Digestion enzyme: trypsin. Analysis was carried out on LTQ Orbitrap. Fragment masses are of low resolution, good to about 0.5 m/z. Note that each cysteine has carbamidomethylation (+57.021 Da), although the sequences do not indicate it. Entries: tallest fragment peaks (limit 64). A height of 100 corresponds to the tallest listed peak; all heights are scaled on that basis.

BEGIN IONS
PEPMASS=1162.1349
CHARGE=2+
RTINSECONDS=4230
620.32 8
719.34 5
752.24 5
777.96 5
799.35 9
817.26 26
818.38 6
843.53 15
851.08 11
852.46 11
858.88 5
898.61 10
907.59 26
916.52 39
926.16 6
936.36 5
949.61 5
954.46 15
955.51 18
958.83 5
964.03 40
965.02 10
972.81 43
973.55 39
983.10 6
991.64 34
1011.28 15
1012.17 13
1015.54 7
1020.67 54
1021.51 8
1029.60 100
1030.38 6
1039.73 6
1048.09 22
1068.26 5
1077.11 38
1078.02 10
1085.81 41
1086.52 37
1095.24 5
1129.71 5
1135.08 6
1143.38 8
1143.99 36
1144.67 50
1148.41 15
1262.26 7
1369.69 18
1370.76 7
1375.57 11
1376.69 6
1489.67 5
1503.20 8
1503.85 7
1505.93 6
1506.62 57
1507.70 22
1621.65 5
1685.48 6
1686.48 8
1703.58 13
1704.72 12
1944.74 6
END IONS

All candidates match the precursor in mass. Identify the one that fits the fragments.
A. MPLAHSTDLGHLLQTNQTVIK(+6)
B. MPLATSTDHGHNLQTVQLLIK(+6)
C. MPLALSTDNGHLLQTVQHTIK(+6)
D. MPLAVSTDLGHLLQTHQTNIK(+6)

B, sequence MPLATSTDHGHNLQTVQLLIK(+6).

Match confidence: 0.98
Labelled peaks: 620.32 y5+ | 719.34 y6+ | 752.24 b14++ | 799.35 b8-H2O+ | 817.26 b8+ | 818.38 b8+ iso1 | 852.46 b16++ | 916.52 b17++ | 926.16 a9+ | 936.36 b9-H2O+ | 954.46 b9+ | 972.81 b18++ | 991.64 y18++ | 1011.28 b10+ | 1029.60 b19++ | 1048.09 y19++ | 1085.81 b20++ | 1148.41 b11+ | 1262.26 b12+ | 1369.69 y12+ | 1370.76 y12+ iso1 | 1375.57 b13+ | 1376.69 b13+ iso1 | 1489.67 y13-NH3+ | 1506.62 y13+ | 1507.70 y13+ iso1 | 1621.65 y14+ | 1686.48 b16-NH3+ | 1703.58 b16+ | 1704.72 b16+ iso1 | 1944.74 b18+